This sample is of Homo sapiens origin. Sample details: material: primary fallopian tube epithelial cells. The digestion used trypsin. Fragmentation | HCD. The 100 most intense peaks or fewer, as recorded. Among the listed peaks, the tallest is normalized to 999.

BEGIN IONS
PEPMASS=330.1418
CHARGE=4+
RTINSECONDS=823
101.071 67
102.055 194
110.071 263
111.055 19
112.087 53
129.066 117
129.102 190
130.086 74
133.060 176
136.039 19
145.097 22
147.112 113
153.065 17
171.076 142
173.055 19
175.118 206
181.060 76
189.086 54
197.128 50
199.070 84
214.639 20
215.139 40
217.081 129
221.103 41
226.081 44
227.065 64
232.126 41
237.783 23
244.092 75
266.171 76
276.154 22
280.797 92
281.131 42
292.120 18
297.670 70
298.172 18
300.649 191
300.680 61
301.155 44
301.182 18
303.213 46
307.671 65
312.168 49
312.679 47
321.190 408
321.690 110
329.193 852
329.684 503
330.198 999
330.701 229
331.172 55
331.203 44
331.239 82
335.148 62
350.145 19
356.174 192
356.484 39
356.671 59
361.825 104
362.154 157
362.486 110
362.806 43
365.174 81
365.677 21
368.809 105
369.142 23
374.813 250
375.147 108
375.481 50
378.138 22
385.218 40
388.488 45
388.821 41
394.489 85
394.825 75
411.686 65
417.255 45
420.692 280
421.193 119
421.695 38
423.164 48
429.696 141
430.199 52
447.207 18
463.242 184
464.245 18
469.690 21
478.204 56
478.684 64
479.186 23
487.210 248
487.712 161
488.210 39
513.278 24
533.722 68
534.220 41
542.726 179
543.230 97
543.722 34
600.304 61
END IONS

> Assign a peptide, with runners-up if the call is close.
TDQDEEHC(+57.02)RK
Probability correct: 0.99

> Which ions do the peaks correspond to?
imm. Q 101.07; imm. E 102.06; imm. H 110.07; imm. R-NH3 112.09; y1-H2O+ 129.10; y1-NH3+ 130.09; y1+ 147.11; a2+ 189.09; b2-H2O+ 199.07; b2+ 217.08; y3++ 232.13; y2+ 303.21; y5-H2O++ 356.17; y5++ 365.17; y5++ isotope 365.68; y6-H2O++ 420.69; y6-H2O++ isotope 421.19; y6-H2O++ 2nd isotope 421.70; y6++ 429.70; y6++ isotope 430.20; y3+ 463.24; y3+ isotope 464.25; y7-H2O++ 478.20; y7++ 487.21; y7++ isotope 487.71; y7++ 2nd isotope 488.21; y8-NH3++ 542.73; y8-NH3++ isotope 543.23; y4+ 600.30

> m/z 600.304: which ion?
The peak at m/z 600.304 comes from y4+, that is, the last 4 residues (HCRK), charge 1+.

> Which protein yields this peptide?
Proteasomal ubiquitin receptor ADRM1 (ADRM1, Q16186), residues 114 to 123.

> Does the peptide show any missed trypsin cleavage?
1, located after R9.

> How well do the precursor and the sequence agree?
Taking 330.1427 as the calculated m/z, the error equals -2.6 ppm.